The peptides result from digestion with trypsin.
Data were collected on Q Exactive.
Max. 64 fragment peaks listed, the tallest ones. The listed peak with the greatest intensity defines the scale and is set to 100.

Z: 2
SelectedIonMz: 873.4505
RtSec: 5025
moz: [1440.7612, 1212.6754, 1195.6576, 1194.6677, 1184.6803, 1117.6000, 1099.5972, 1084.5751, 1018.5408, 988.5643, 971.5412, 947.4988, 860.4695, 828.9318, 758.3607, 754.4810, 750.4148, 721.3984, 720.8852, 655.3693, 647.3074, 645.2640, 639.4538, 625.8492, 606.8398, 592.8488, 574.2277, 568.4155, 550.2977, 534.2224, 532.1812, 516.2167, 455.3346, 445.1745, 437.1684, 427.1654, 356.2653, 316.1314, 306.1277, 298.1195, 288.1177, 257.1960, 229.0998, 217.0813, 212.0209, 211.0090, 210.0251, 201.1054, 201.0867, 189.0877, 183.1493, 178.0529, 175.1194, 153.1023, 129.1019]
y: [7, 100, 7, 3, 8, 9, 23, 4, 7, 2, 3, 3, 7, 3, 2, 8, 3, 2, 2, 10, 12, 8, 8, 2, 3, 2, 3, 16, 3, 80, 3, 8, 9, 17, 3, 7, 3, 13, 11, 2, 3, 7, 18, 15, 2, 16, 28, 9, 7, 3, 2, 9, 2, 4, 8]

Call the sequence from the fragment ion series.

In neutral form, the 2+ precursor at m/z 873.4505 has a mass of 1744.886 Da.

y series, read from the C-terminus, starting from water plus a proton (19.018):
y ion 306.1277: +287.1099 = a gap that fits T + W (order open)
y ion 437.1684: +131.0407 = M
y ion 534.2224: +97.0540 = P
y ion 647.3074: +113.0850 = L/I
Difference between MH+ and the last y ion: 1098.59 = a gap (residues unknown)

b series (read from the N-terminus; start 1.007, a proton):
b2 257.1960: +256.1887 = possibly K + K
b3 356.2653: +99.0693 = V
b4 455.3346: +99.0693 = V
b5 568.4155: +113.0809 = L/I
b6 639.4538: +71.0383 = A
b7 754.4810: +115.0272 = D
b9 971.5412: +217.0602 = a gap that fits C(+57.02) + G (order open)
b10 1099.5972: +128.0560 = Q
b11 1212.6754: +113.0782 = L/I
b13 1440.7612: +228.0858 = a gap that fits M + P, or N + N (order open)
Beyond the last b ion, up to the whole peptide (MH+, less water): 287.12 = a gap that fits M + R, or T + W (order open)

Result: <256.1887>VVLAD<217.0602>QLPM<287.1099>, incomplete where a mass is shown. Any L could be I.

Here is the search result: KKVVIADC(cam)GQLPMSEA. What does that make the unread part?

256.1887 Da is KK, whose residues add up to 256.190.
217.0602 Da is C(cam)G, whose residues add up to 217.052.
287.1099 Da is SEA, whose residues add up to 287.112.
The peptide's calculated mass is 1744.885 Da.

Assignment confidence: confident
What each peak is: {"internal-SE-CO": 189.0877, "y2-H2O": 201.0867, "internal-PM-CO": 201.1054, "internal-SE": 217.0813, "internal-PM": 229.0998, "b2": 257.1960, "y3-H2O": 288.1177, "internal-PMS-H2O": 298.1195, "y3": 306.1277, "internal-PMS": 316.1314, "b3": 356.2653, "y4": 437.1684, "internal-PMSE": 445.1745, "b4": 455.3346, "y5-H2O": 516.2167, "y5": 534.2224, "b10^2+": 550.2977, "b5": 568.4155, "b11^2+": 606.8398, "b6": 639.4538, "y6": 647.3074, "b12^2+": 655.3693, "b13^2+": 720.8852, "b7": 754.4810, "b15^2+": 828.9318, "b9": 971.5412, "b10": 1099.5972, "a11": 1184.6803, "b11-H2O": 1194.6677, "b11-NH3": 1195.6576, "b11": 1212.6754, "b13": 1440.7612}